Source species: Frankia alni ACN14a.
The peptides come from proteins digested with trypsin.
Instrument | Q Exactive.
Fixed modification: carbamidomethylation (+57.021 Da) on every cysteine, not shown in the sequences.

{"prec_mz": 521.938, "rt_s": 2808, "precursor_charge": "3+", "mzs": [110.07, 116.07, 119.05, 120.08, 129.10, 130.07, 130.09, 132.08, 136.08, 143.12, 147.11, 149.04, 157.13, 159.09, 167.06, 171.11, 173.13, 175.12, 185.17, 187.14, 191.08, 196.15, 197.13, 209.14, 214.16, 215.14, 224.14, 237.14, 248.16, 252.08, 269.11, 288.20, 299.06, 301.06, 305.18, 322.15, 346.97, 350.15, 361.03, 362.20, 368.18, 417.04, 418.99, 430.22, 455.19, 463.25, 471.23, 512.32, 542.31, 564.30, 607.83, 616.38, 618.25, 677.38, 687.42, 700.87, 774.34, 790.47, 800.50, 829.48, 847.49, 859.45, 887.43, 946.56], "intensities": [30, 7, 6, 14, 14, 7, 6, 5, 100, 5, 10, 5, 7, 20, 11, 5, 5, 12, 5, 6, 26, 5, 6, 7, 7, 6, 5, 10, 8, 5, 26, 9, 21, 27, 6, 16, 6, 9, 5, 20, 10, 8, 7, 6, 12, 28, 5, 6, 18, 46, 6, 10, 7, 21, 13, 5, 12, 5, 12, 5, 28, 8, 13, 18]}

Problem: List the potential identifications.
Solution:
  YWMHVGLLTTGGTK: near certain, 99%

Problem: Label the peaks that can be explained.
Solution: {"imm(H)": 110.07, "y2-NH3²⁺": 116.07, "y1-H2O": 129.10, "y1-NH3": 130.09, "imm(Y)": 136.08, "GL-CO internal": 143.12, "y1": 147.11, "imm(W)": 159.09, "GL internal": 171.11, "LT-CO internal": 187.14, "LT-H2O internal": 197.13, "HV-CO internal": 209.14, "LT internal": 215.14, "HV internal": 237.14, "y2": 248.16, "MH internal": 269.11, "y3": 305.18, "a2": 322.15, "b2": 350.15, "y4": 362.20, "MHV internal": 368.18, "WMH internal": 455.19, "y5": 463.25, "y11²⁺": 542.31, "y6": 564.30, "y12²⁺": 607.83, "b4": 618.25, "y7": 677.38, "y13²⁺": 700.87, "b6": 774.34, "y8": 790.47, "y9-H2O": 829.48, "y9": 847.49, "b7": 887.43, "y10": 946.56}